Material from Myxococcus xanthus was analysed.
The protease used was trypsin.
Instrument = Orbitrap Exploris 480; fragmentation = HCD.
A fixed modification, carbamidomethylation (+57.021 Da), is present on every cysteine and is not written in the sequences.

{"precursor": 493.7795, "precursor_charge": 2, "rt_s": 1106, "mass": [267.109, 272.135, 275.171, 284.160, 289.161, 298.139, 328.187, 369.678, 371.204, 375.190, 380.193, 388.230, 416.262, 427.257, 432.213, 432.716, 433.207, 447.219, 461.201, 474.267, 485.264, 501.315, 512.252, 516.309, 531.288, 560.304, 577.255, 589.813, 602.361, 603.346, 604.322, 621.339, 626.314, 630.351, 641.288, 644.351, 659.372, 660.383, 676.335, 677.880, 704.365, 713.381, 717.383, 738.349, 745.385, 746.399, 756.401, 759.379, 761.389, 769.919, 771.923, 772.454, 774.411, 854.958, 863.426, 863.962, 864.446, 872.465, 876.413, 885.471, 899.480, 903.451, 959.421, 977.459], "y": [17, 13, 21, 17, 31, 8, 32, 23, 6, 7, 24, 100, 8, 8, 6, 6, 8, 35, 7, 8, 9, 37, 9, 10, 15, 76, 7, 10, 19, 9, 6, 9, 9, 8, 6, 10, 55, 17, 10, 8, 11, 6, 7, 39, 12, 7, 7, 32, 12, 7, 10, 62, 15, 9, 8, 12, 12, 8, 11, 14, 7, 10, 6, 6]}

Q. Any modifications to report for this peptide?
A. No modification to report.

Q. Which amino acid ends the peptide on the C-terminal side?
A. Lysine, symbol K.

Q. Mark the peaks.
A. 275.171 = y3 | 328.187 = b3 | 427.257 = b4 | 447.219 = y5 | 485.264 = precursor-NH3^2+ | 560.304 = y6 | 659.372 = y7 | 772.454 = y8

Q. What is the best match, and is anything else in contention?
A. DVLVIGDGAK
Estimated confidence: 99%
Likely co-fragmented peptide: AEVKFEGDTLVNR/3 at m/z 493.26, with 289.161 = y2 | 388.230 = y3 | 501.315 = y4 | 602.361 = y5 | 704.365 = b6 | 717.383 = y6 | 774.411 = y7 | 876.413 = b8 | 903.451 = y8 | 977.459 = b9